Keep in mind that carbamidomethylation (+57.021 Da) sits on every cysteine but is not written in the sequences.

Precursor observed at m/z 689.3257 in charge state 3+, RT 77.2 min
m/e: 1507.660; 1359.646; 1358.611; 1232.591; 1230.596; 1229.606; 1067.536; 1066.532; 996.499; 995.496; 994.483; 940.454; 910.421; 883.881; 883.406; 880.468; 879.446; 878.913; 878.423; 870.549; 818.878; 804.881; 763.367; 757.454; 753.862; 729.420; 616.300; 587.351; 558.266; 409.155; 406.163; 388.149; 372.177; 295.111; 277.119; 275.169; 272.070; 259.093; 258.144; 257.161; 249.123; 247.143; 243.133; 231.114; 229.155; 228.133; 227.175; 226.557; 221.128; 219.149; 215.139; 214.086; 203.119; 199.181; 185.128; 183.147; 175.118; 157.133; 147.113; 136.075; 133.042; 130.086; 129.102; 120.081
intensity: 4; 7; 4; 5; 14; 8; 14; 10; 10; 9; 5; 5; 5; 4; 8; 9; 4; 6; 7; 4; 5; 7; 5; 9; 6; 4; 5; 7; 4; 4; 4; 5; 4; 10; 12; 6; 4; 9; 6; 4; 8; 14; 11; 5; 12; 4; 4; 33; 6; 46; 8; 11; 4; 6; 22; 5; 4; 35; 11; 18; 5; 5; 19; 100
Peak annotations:
y1 +K: 147.11
y2 +Q: 275.17
y12++: 763.37
y14++ +FM(+15.99): 910.42
b2 +FV: 247.14
b7: 883.41
y1-H2O: 129.10
y1-NH3: 130.09
y2-H2O: 257.16
y2-NH3: 258.14
y14-CH4SO++: 878.42
a2: 219.15
int(FM(+15.99)N): 409.16
imm(F): 120.08
Likeliest peptide: FVFM(+15.99)NLDDFEKM(+15.99)EIQK
Posterior probability: 90%
Modified residues: oxidation on M4 and oxidation on M12
Chemical formula: C93H140N20O29S2
Monoisotopic mass: 2064.9537 Da
Precursor mass error: +0.8 ppm
Measured neutral mass: 2064.955 Da
Order not fixed by the main ion series: F1-V2, F3-M4, N5-D7, D8-I14

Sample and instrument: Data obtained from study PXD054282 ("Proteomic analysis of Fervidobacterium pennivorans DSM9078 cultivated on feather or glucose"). The sample is from Fervidobacterium pennivorans DSM 9078. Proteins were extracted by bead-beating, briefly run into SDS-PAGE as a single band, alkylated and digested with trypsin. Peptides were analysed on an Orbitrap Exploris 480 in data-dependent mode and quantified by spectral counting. Recorded for this sample: strain: DSM 9078; genome: CP003260. The peptides result from digestion with trypsin. The mass spectrometer was Orbitrap Exploris 480.